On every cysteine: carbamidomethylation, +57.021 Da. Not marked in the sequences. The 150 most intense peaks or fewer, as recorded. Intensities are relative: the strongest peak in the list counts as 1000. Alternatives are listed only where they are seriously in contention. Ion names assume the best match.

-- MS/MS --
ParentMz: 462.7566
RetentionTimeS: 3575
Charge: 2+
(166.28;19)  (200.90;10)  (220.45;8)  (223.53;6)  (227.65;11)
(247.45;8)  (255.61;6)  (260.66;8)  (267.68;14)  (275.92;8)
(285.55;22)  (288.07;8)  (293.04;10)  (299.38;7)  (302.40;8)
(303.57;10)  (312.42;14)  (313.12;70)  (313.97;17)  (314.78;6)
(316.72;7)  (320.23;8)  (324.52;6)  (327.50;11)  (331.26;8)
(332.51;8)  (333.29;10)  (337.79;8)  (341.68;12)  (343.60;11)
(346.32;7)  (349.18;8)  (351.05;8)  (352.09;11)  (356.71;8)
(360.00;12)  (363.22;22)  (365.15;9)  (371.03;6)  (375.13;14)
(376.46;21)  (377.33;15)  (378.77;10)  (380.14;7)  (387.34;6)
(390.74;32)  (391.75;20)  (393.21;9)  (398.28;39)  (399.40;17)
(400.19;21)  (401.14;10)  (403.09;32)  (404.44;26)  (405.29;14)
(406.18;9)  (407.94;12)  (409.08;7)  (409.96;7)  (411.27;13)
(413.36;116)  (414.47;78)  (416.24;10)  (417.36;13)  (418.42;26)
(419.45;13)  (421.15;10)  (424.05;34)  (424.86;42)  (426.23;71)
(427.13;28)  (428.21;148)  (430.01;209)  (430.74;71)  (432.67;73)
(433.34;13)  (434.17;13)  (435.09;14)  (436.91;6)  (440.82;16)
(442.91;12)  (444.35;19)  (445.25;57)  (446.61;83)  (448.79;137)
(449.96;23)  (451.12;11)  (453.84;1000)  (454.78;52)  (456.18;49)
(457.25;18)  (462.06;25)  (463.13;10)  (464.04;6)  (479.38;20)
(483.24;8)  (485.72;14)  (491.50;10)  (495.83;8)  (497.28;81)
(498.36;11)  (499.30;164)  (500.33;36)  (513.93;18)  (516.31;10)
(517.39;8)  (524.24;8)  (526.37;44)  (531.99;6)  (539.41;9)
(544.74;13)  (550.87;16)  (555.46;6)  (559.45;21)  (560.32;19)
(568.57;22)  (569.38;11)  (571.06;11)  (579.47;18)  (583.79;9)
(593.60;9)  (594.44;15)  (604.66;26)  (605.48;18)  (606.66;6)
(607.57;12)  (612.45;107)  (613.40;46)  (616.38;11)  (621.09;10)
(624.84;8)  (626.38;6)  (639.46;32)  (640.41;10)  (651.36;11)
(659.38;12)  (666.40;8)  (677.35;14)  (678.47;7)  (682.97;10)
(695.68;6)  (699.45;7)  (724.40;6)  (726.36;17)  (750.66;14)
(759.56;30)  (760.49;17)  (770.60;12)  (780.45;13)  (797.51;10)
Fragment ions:
* 428.21 = y4
* 499.30 = y5 +A
* 612.45 = y6 +L
* 759.56 = y7 +F
* 313.12 = b2 +[Formyl]-HF
* 426.23 = b3 +L
* 497.28 = b4 +A
* 398.28 = a3
* 453.84 = precursor-H2O++
* 427.13 = b3 isotope
* 498.36 = b4 isotope
* 500.33 = y5 isotope
* 613.40 = y6 isotope
* 760.49 = y7 isotope
Assignment: [Formyl]-HFLAPGVR [0.75]; anything else [0.25]
Precursor neutral mass: 923.499 Da

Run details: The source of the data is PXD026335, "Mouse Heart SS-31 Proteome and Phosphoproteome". This one is from Mus musculus. Sample details: material: heart; extract: phosphopeptide enrichment (Fe-IMAC); method: LTQ Orbitrap Velos, CID ion trap MS/MS. Peptides were produced with trypsin as the protease. Fragmentation: CID. The fragment scans are low resolution (about ±0.5 m/z).